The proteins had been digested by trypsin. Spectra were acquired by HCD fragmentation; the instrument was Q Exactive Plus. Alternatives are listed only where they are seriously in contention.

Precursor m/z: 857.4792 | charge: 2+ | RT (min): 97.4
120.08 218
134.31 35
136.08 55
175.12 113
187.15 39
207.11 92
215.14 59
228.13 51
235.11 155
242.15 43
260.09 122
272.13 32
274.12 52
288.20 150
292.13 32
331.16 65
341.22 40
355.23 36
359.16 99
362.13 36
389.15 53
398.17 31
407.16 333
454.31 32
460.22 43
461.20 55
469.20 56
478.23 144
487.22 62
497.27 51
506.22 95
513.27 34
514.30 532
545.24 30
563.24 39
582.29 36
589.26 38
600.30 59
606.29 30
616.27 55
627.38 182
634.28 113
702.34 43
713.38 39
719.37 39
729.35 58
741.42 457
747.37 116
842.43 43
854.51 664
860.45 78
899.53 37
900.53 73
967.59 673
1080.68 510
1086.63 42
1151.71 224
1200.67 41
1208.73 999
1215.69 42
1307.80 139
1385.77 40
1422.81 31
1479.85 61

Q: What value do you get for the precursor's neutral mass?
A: 1712.944 Da, obtained as 2 × (m/z − 1.00728).

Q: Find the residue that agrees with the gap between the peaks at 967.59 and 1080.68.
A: The match is leucine or isoleucine (L/I): gap 113.09, residue mass 113.08.

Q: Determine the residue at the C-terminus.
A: That is arginine (R).

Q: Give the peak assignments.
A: 175.12 is y1 +R, 288.20 is y2 +L, 514.30 is y4 +PE, 627.38 is y5 +L, 741.42 is y6 +N, 854.51 is y7 +L, 967.59 is y8 +L, 1080.68 is y9 +L, 1151.71 is y10 +A, 1208.73 is y11 +G, 1307.80 is y12 +V, 1479.85 is y14 +GD, 235.11 is b2 +FS, 292.13 is b3 +G, 407.16 is b4 +D, 506.22 is b5 +V, 563.24 is b6 +G, 634.28 is b7 +A, 747.37 is b8 +L, 860.45 is b9 +L, 1200.67 is b12 +LNL, 497.27 is y4-NH3, 274.12 is b3-H2O, 389.15 is b4-H2O, 616.27 is b7-H2O, 729.35 is b8-H2O, 842.43 is b9-H2O, 207.11 is a2, 478.23 is a5, 719.37 is a8, 228.13 is internal LN, 242.15 is internal GAL, 260.09 is internal SGD, 341.22 is internal LLN, 355.23 is internal GALL, 359.16 is internal SGDV, 120.08 is imm. F

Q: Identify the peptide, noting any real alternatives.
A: FSGDVGALLLNLPELR
Certainty: very high

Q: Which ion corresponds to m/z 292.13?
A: m/z 292.13 represents b3, namely the first 3 residues (FSG), charge 1+.